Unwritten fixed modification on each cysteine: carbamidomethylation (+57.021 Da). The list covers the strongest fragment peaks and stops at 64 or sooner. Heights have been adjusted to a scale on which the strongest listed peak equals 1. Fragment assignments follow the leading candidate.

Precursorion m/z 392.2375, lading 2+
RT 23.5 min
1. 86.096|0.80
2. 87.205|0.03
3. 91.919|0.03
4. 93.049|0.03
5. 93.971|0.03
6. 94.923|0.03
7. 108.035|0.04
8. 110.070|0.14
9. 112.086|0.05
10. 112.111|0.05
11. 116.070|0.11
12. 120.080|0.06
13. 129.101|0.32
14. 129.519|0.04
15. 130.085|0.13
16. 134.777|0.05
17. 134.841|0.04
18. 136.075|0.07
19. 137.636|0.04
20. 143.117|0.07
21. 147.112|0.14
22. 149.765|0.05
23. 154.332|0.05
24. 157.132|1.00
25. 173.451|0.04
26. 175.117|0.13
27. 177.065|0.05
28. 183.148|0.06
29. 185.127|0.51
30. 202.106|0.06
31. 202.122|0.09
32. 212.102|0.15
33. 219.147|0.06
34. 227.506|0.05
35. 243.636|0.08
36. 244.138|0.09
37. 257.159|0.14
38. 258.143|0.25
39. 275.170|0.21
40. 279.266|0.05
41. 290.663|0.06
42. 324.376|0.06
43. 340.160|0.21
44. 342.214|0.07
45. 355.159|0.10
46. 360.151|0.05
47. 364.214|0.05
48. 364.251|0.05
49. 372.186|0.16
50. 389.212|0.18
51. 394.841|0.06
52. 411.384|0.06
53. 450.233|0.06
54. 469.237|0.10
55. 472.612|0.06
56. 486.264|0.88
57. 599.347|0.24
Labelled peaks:
- y1 +K, 147.112
- y2 +Q, 275.170
- y3 +N, 389.212
- y4 +P, 486.264
- y4++, 243.636
- y5 +L, 599.347
- b2 +AL, 185.127
- y1-H2O, 129.101
- y1-NH3, 130.085
- y2-H2O, 257.159
- y2-NH3, 258.143
- y3-NH3, 372.186
- y4-NH3, 469.237
- a2, 157.132
- int PN, 212.102
- int PNQ, 340.160
- L/I immonium, 86.096
Proposed peptide: ALLPNQK
Conf.: 99%
PTMs: none | Calculated monoisotopic mass: 782.4650 Da | Error: -5.9 ppm | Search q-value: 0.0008 | Taxon: Flavobacterium johnsoniae | Measured neutral mass: 782.460 Da

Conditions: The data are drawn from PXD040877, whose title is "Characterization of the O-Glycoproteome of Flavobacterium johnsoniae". The biological source of the sample is Flavobacterium johnsoniae UW101. Conditions of this sample: strain: UW101; material: soluble fraction; extract: SDS-PAGE gel bands, trypsin digest. The protein sample was treated with trypsin for digestion. Instrument = Orbitrap Fusion Lumos.